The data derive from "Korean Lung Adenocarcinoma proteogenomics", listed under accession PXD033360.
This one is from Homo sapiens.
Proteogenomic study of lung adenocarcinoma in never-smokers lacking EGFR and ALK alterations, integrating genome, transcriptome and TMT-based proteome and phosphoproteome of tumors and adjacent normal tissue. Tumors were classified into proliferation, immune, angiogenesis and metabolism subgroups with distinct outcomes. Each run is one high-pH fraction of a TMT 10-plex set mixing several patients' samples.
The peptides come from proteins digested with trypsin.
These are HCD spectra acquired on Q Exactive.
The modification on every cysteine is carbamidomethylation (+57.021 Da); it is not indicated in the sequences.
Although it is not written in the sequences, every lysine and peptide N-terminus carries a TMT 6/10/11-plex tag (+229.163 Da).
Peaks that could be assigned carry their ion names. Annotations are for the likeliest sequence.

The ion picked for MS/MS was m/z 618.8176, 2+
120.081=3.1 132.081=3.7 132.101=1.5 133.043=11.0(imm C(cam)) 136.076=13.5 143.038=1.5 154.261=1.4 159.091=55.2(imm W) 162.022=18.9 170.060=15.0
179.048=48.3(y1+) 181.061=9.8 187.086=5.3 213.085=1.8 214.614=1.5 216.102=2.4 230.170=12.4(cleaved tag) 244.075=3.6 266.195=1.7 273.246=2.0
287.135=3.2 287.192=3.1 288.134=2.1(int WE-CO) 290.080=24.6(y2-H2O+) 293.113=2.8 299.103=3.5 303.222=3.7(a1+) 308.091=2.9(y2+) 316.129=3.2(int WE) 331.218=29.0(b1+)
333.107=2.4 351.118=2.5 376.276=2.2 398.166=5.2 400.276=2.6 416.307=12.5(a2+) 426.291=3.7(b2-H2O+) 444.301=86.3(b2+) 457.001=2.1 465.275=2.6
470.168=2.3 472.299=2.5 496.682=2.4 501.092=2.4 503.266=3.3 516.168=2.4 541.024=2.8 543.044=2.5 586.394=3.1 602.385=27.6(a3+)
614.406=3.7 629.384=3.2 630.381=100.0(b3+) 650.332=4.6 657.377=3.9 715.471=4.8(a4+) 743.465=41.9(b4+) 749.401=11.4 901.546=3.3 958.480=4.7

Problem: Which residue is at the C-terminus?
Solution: That is cysteine (C).

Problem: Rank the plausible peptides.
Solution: TLWIWEC, 98%